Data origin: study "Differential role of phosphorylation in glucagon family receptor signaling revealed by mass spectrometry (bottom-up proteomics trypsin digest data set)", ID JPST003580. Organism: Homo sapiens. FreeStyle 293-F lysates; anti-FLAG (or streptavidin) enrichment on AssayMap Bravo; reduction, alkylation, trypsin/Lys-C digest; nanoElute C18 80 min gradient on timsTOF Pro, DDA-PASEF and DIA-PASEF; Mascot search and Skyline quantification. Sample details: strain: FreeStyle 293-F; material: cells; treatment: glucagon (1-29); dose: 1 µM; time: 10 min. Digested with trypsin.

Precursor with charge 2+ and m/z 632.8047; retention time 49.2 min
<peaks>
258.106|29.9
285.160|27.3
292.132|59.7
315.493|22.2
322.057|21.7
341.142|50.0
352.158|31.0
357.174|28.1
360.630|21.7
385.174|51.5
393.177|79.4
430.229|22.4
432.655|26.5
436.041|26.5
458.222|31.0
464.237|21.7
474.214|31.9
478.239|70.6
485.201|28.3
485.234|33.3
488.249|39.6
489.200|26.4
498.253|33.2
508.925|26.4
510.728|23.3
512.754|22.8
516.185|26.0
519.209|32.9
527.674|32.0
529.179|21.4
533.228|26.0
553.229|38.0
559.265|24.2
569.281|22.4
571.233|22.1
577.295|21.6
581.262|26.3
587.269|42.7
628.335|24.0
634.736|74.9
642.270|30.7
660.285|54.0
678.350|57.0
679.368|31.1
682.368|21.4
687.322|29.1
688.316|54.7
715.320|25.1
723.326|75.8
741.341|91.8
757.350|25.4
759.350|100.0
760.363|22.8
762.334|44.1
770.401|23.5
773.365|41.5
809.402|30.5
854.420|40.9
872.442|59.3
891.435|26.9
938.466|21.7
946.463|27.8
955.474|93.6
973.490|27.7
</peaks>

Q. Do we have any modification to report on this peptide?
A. Yes, the peptide has carbamidomethylation on C11.

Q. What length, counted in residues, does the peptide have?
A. Residues: 12.

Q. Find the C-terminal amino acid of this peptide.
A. L/I, leucine or isoleucine.

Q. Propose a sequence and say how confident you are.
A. VGEATETALTC[Carbamidomethyl]L
Reliability: very strong, 99%

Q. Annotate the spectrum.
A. y2 (292.13) | y3 (393.18) | y5 (577.30) | y6 (678.35) | b4 (357.17) | b5 (458.22) | b6 (587.27) | b7 (688.32) | b8 (759.35) | b9 (872.44) | b10 (973.49) | y4-H2O (488.25) | b8-H2O (741.34) | b9-H2O (854.42) | b10-H2O (955.47) | a5 (430.23) | int(GEA) (258.11)

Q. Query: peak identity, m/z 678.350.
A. The ion observed at m/z 678.350 is y6. It represents the last 6 residues (TALTCL), charge 1+.